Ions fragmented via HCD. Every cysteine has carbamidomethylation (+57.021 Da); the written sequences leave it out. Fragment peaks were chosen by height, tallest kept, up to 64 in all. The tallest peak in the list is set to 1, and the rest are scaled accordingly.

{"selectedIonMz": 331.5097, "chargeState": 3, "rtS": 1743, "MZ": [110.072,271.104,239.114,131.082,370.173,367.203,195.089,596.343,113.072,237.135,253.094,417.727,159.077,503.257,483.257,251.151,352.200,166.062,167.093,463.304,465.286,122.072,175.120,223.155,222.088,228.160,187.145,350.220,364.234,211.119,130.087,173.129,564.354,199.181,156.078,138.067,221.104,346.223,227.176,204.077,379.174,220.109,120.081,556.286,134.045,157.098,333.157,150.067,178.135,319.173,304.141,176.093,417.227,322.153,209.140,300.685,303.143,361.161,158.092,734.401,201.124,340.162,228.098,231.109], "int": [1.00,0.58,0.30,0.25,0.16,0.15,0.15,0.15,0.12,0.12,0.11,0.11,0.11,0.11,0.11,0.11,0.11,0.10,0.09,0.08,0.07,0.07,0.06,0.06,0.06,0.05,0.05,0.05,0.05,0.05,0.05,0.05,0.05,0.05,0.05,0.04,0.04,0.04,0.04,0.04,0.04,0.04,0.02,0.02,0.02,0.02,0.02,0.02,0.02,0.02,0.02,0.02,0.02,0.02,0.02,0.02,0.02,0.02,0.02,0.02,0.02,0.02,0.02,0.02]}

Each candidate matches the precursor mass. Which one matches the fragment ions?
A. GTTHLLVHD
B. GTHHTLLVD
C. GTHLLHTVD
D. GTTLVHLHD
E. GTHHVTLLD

Select A (GTTHLLVHD).

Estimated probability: 99%
Peak labels: 110.072 [imm H], 131.082 [a2], 134.045 [y1], 159.077 [b2], 199.181 [internal LL-CO], 209.140 [internal VH-CO], 211.119 [internal TH-CO], 221.104 [internal TH-H2O], 223.155 [internal HL-CO], 227.176 [internal LL], 237.135 [internal VH], 239.114 [internal TH], 251.151 [internal HL], 253.094 [y2-H2O], 271.104 [y2], 322.153 [internal TTH-H2O], 340.162 [internal TTH], 350.220 [internal LVH], 352.200 [internal THL], 364.234 [internal HLL], 367.203 [y6²⁺], 370.173 [y3], 379.174 [b4-H2O], 417.727 [y7²⁺], 463.304 [internal HLLV], 465.286 [internal THLL], 483.257 [y4], 596.343 [y5]